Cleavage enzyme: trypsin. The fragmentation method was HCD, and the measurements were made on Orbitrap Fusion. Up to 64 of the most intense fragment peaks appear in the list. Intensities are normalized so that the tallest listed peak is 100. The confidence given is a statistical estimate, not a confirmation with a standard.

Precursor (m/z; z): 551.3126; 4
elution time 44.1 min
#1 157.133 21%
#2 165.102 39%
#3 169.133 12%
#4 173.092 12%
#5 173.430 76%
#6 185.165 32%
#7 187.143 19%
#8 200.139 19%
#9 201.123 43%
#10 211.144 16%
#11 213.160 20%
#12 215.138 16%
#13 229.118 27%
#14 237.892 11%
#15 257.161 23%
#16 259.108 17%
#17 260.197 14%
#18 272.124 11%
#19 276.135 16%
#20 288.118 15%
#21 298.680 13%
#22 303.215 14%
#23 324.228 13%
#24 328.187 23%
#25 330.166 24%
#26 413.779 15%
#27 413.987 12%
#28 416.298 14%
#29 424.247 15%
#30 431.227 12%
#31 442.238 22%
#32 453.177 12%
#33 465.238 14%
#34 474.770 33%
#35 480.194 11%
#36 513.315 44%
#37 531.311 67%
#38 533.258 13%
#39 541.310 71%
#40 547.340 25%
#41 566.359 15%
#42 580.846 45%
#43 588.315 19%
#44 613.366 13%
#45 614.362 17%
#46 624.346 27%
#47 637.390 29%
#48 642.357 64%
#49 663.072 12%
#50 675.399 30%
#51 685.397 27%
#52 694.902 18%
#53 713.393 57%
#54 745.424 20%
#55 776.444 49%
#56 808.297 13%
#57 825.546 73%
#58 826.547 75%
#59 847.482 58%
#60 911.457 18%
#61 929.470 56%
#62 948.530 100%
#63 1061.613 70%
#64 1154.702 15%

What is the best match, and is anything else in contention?
LRDGVTATDLVLTATQMLRK 0.99

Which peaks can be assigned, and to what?
y8 = 948.53 | b5 = 541.31 | y9 = 1061.61 | y9^2 = 531.31 | b6 = 642.36 | y7 = 847.48 | b7 = 713.39 | b9 = 929.47 | y6 = 776.44 | y10^2 = 580.85 | a5 = 513.32 | internal VT = 201.12 | y8^2 = 474.77 | internal LV-CO = 185.17 | y5 = 675.40 | y11^2 = 637.39 | a7 = 685.40 | b6-H2O = 624.35 | internal DL = 229.12 | y4 = 547.34 | internal TDL = 330.17 | internal DLV = 328.19 | b4 = 442.24 | y13^2 = 745.42 | internal LV = 213.16 | y3-NH3^2 = 200.14 | internal LT-CO = 187.14 | y12^2 = 694.90 | b9-H2O = 911.46 | a6 = 614.36 | internal LT = 215.14 | y7^2 = 424.25 | internal ATD = 288.12 | y2 = 303.22 | b9^2 = 465.24 | y3 = 416.30 | internal TA = 173.09 | internal DGV = 272.12

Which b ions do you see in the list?
b4, b5, b6, b7 and b9.

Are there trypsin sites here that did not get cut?
2 (after R2 and R19).